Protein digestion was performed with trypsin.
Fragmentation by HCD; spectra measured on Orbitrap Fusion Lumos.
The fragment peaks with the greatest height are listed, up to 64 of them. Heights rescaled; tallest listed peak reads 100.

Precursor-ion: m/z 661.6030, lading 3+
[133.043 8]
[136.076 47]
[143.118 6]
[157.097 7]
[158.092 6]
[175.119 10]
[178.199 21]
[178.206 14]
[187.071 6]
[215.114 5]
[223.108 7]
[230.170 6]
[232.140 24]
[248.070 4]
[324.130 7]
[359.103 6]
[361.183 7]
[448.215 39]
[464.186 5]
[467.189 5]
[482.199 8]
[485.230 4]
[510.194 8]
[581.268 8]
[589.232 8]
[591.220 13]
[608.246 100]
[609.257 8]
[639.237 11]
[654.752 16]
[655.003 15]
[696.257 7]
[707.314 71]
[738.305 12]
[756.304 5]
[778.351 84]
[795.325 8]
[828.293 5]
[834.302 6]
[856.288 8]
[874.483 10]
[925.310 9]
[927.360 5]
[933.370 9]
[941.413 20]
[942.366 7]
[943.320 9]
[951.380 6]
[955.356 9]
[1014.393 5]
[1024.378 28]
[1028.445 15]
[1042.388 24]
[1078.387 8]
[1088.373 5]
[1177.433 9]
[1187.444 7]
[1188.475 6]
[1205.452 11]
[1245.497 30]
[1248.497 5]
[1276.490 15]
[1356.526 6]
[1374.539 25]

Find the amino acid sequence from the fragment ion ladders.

The precursor ion at m/z 661.6030 carries charge 3+, so its neutral mass is 1981.787 Da.

y ions read from the C-terminal end; the starting point is water plus a proton (19.018):
y1 175.119: +156.101 = R
y2 232.140: +57.021 = G
y3 361.183: +129.043 = E
y4 448.215: +87.032 = S
y5 608.246: +160.031 = C(+57.02)
y6 707.314: +99.068 = V
y7 778.351: +71.037 = A
y8 941.413: +163.062 = Y
y9 1028.445: +87.032 = S
y10 1188.475: +160.030 = C(+57.02)
y11 1245.497: +57.022 = G
y12 1374.539: +129.042 = E
Mass difference, last y ion to MH+: 608.26 = a gap (residues unknown)

b series from the N-terminal end, starting value H+ (1.007):
b(n) 157.097: +156.090 = a gap consistent with R, or G + V
b(n) 609.257: +452.160 = a gap (residues unknown)
b(n) 738.305: +129.048 = E
b(n) 795.325: +57.020 = G
b(n) 955.356: +160.031 = C(+57.02)
b(n) 1042.388: +87.032 = S
b(n) 1205.452: +163.064 = Y
b(n) 1276.490: +71.038 = A

Combined: (156.090 Da)(452.160 Da)EGC[Carbamidomethyl]SYAVC[Carbamidomethyl]SEGR. These steps give only the mass of each gap.

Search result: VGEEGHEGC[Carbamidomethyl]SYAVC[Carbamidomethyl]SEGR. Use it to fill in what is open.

The gap of 156.090 is VG, calculated 156.090.
The gap of 452.160 is EEGH, calculated 452.166.
Whole peptide: calculated 1981.789 Da, measured 1981.787.

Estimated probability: 99%
Peak labels: y1 175.119; y2 232.140; y3 361.183; y4 448.215; y5 608.246; y6 707.314; y7 778.351; y8 941.413; y9 1028.445; y10 1188.475; y11 1245.497; y12 1374.539; y13 2+ 756.304; y17 2+ 942.366; b2 157.097; b6 609.257; b7 738.305; b8 795.325; b9 955.356; b10 1042.388; b11 1205.452; b12 1276.490; y1-NH3 158.092; y2-NH3 215.114; y5-NH3 591.220; y12-H2O 1356.526; y17-H2O 2+ 933.370; b10-H2O 1024.378; b11-H2O 1187.444; a6 581.268; a9 927.360; a10 1014.393; a12 1248.497; int. GE 187.071; int. C[Carbamidomethyl]S 248.070; int. EGH 324.130; Imm-C(cam) 133.043; Imm-Y 136.076